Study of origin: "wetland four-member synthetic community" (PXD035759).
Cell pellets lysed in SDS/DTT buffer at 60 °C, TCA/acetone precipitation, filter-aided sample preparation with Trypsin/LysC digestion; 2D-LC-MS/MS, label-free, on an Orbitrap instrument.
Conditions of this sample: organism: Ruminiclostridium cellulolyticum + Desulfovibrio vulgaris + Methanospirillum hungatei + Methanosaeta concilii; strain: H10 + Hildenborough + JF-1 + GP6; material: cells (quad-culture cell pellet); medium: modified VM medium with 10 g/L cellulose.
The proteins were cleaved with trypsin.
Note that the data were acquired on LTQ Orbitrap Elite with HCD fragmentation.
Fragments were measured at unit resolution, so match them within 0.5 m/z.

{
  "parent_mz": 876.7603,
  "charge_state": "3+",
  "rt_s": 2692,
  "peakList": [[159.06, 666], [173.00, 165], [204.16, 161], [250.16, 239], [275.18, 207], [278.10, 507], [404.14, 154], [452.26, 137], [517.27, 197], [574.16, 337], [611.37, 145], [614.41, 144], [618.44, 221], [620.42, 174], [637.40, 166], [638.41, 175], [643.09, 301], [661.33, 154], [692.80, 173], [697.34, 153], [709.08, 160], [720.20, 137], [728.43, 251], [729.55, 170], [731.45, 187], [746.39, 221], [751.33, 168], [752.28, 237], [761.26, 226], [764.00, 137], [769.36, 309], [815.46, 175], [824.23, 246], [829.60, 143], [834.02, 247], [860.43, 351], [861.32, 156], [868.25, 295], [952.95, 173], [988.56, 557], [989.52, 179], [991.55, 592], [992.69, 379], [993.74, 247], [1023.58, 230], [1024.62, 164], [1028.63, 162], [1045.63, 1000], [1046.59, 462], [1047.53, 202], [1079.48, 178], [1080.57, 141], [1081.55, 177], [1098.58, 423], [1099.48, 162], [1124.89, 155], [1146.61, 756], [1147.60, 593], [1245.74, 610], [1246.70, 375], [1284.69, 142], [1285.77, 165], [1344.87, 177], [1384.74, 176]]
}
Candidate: NYTYNLSNQWVVTGGANQTIEAGK
ID confidence: very strong, 99%
PTMs: none; Elemental formula: C115H174N32O39; Monoisotopic mass: 2627.2616 Da; Error: -1.0 ppm; Protein: Major tropism determinant N-terminal domain-containing protein (Ccel_1095, B8HZV4); Residues: 246-269; Precursor neutral mass: 2627.259 Da
Ions assigned:
159.06 → imm W
204.16 → y2+
250.16 → a2+
275.18 → y3+
278.10 → b2+
404.14 → y4+
517.27 → y5+
574.16 → y12++
614.41 → y13-H2O++
618.44 → y6+
643.09 → b10++
728.43 → y7-H2O+
746.39 → y7+
751.33 → b6-H2O+
752.28 → b6-NH3+
769.36 → b6+
860.43 → y8+
861.32 → y8+ M+1
988.56 → y10+
989.52 → y10+ M+1
1028.63 → y11-NH3+
1045.63 → y11+
1046.59 → y11+ M+1
1081.55 → b9-NH3+
1098.58 → b9+
1099.48 → b9+ M+1
1146.61 → y12+
1147.60 → y12+ M+1
1245.74 → y13+
1246.70 → y13+ M+1
1284.69 → b10+
1344.87 → y14+